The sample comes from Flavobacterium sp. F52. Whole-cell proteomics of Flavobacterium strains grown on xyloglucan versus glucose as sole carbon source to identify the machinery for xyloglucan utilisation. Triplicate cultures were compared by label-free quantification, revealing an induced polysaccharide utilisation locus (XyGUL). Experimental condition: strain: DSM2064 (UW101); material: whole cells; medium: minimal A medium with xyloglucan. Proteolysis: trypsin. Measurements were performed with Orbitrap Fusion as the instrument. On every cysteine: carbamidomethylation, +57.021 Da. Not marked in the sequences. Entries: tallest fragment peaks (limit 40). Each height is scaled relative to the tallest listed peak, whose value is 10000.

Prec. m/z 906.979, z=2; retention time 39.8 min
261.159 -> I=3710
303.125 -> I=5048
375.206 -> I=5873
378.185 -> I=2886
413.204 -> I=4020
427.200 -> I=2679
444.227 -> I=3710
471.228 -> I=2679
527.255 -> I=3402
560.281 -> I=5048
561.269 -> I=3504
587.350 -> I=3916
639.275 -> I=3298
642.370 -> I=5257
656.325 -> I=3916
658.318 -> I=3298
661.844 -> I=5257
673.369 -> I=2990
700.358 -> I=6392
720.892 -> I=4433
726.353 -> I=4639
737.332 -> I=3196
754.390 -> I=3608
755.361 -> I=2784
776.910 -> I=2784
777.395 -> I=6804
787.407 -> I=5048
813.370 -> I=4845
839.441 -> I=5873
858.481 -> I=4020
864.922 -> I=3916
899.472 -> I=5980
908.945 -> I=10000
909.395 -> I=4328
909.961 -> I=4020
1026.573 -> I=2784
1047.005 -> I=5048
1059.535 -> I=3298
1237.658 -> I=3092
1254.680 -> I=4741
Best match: FLNNALNLNVDFYKK
Certainty: strong
Mods: none; Calculated monoisotopic mass: 1811.9570 Da; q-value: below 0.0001; Order not shown by the fragments: F1-L2, N4-A5, L8-V10, D11-K15
Peaks accounted for: y5 at 700.36, y8 at 1026.57, y13(2+) at 776.91, b2 at 261.16, b3 at 375.21, b5 at 560.28, b6 at 673.37, b7 at 787.41, b4-18 at 471.23